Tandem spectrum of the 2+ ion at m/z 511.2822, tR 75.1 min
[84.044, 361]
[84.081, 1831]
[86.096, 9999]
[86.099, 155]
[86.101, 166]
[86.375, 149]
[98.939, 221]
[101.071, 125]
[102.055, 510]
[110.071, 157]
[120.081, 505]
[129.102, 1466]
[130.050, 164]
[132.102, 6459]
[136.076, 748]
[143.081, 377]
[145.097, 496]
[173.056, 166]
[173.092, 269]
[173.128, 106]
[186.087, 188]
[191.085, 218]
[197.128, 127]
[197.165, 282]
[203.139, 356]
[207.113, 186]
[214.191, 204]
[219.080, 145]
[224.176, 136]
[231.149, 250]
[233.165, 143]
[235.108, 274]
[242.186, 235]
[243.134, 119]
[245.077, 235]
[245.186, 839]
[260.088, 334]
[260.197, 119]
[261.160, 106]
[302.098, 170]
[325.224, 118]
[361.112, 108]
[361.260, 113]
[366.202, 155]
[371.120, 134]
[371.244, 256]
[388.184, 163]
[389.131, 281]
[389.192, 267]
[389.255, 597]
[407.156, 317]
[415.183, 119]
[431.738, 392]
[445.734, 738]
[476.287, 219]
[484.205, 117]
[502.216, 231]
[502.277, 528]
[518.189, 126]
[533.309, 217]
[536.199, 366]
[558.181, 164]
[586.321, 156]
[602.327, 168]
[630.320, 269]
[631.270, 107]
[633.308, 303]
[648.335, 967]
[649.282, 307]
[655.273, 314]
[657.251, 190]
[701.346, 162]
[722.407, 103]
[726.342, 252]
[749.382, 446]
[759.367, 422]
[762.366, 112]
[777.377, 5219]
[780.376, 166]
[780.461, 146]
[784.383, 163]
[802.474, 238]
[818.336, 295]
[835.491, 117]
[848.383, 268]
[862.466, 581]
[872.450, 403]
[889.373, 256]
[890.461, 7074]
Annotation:
m/z 132.102: y1
m/z 245.186: y2
m/z 633.308: y6
m/z 780.376: y7
m/z 242.186: b2
m/z 389.255: b3
m/z 476.287: b4
m/z 533.309: b5
m/z 648.335: b6
m/z 777.377: b7
m/z 389.192: b7++
m/z 890.461: b8
m/z 445.734: b8++
m/z 762.366: y7-H2O
m/z 224.176: b2-H2O
m/z 371.244: b3-H2O
m/z 630.320: b6-H2O
m/z 759.367: b7-H2O
m/z 872.450: b8-H2O
m/z 214.191: a2
m/z 361.260: a3
m/z 749.382: a7
m/z 862.466: a8
m/z 502.277: prec-H2O++
m/z 173.056: int GD
m/z 207.113: int FS-CO
m/z 233.165: int LF-CO
m/z 235.108: int FS
m/z 243.134: int EL
m/z 245.077: int DE
m/z 260.088: int SGD
m/z 261.160: int LF
m/z 302.098: int GDE
m/z 389.131: int SGDE
m/z 407.156: int FSGD
m/z 415.183: int GDEL
m/z 84.044: immonium E-H2O
m/z 84.081: immonium K-NH3
m/z 86.096: immonium L/I
m/z 102.055: immonium E
m/z 120.081: immonium F
Assignment: KLFSGDELL - confident, 99%
PTMs: none | Calculated monoisotopic mass: 1020.5492 Da | Precursor mass error: +0.7 ppm | Bond coverage: 7 of 8 | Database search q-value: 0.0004 | Protein's organism: Homo sapiens

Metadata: The biological source of the sample is Homo sapiens. Conditions of this sample: run type: fraction series; strain: SK-N-MC expressing HLA-A*02:01; material: cells; health: Ewing sarcoma; treatment: interferon gamma; dose: 100 IU/mL; time: 24 h; extract: HLA class I peptides (bb7.2 immunoprecipitation); fraction: 6. Keep in mind that nobody digested this sample with a protease before measuring it. Precursors were fragmented using HCD; instrument: Orbitrap Fusion.